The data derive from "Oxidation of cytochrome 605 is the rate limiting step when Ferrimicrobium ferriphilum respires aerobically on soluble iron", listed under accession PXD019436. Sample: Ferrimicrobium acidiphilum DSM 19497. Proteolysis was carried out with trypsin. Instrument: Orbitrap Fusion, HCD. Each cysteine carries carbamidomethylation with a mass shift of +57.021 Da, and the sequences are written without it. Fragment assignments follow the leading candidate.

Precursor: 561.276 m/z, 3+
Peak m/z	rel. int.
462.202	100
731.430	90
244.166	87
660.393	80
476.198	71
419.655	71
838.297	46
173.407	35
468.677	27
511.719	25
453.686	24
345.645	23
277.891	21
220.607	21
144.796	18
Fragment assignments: 244.17 -> y2+ +PK, 660.39 -> y6+, 731.43 -> y7+ +A, 838.30 -> b6+, 419.66 -> b6++, 476.20 -> b7++ +I, 511.72 -> b8++ +A
Peptide candidates: {"AHHW[Dioxidation]CNIATTTIPK": "outside chance"}